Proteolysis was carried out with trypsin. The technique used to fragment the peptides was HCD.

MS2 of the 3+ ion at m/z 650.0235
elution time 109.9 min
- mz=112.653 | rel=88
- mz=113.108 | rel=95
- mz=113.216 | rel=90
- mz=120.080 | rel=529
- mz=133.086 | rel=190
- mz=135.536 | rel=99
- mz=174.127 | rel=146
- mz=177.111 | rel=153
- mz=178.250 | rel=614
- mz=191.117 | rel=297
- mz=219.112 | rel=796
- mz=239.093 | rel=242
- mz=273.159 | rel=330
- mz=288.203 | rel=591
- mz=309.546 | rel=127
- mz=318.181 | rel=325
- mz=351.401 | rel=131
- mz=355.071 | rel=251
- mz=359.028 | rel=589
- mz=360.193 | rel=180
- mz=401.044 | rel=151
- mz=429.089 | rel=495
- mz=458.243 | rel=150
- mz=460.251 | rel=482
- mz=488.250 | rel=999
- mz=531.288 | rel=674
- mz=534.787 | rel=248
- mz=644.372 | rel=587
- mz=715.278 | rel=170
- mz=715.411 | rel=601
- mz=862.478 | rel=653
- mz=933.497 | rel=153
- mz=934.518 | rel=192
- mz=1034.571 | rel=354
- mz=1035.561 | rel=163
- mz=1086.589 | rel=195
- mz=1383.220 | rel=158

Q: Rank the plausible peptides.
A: AFVASPELVTAFAIAGDLR, probability 99%

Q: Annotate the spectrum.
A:
  219.112 b2
  531.288 y5
  862.478 y8
  715.411 y7
  288.203 y2
  644.372 y6
  120.080 imm(F)
  460.251 y4
  1034.571 y10
  318.181 b3
  191.117 a2
  1086.589 b11
  458.243 b5-H2O

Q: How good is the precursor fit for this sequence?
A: Calculation gives m/z 650.0228, hence an error of +1.1 ppm.

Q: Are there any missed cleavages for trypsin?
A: The peptide contains none.

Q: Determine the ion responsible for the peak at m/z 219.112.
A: Assignment for m/z 219.112: b2, i.e. the first 2 residues (AF), charge 1+.